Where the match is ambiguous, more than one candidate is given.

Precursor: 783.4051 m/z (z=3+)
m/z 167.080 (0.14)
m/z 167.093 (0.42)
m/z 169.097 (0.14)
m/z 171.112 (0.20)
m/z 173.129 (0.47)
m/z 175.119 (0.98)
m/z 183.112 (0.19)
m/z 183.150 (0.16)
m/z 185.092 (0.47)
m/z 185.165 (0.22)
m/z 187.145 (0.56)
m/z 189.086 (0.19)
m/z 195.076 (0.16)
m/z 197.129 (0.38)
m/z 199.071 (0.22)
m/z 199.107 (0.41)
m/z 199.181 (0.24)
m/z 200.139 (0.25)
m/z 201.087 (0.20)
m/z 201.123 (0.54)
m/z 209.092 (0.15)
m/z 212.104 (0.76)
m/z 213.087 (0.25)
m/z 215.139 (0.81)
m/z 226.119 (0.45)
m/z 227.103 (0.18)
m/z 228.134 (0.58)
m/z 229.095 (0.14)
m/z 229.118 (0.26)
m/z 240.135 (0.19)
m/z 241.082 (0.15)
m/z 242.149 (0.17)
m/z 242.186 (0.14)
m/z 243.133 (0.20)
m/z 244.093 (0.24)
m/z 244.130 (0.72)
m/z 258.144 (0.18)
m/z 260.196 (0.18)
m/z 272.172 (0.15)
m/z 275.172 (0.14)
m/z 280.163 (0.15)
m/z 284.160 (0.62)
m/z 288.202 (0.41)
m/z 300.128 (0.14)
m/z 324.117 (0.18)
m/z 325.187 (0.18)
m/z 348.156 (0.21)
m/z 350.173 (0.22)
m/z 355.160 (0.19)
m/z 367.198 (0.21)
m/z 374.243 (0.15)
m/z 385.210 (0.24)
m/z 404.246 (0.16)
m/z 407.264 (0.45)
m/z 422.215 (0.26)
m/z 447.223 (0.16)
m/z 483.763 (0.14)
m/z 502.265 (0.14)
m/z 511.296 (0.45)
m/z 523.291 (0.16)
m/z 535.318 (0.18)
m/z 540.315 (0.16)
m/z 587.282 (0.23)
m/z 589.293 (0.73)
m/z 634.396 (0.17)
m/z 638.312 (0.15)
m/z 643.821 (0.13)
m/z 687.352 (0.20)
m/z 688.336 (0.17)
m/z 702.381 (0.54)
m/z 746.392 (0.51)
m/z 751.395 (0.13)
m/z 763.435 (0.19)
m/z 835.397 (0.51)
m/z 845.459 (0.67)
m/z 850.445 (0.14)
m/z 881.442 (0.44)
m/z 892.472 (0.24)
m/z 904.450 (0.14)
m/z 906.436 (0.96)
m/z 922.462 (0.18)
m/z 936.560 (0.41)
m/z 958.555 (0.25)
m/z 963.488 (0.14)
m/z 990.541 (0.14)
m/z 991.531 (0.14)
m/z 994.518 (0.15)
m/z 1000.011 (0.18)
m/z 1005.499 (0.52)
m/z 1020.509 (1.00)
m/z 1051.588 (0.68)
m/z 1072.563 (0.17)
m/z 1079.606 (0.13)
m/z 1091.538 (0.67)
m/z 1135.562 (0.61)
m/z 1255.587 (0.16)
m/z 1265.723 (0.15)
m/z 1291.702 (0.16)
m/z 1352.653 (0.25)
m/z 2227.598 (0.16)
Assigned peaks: 175.119 [y1+ +R], 502.265 [y4+ +PTE], 589.293 [y5+ +S], 702.381 [y6+ +I], 963.488 [y8+ +NF], 1020.509 [y9+ +G], 1091.538 [y10+ +A], 228.134 [b2+ +[Carbamidomethyl]-VA], 422.215 [b4+ +GH], 746.392 [b7+ +PNI], 845.459 [b8+ +V], 958.555 [b9+ +I], 200.139 [a2+], 300.128 [int NNA], 325.187 [int PNI]
Ranking:
1. [Carbamidomethyl]-VAGHPNIVINNAAGNFISPTER 50%
2. VAGH[Carbamidomethyl]PNIVINNAAGNFISPTER 40%
Too few site-determining ions to place the modification firmly.

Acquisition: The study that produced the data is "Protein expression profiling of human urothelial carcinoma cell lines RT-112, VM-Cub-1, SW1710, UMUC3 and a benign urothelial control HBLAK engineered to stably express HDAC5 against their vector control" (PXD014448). organism=Homo sapiens. Sample conditions: strain: RT-112; material: cultured cells; genotype: HDAC5 overexpression (lentiviral); health: urothelial carcinoma; medium: DMEM GlutaMAX with 10% fetal calf serum. Protein digestion was performed with trypsin. Acquisition details: instrument Q Exactive, fragmentation HCD.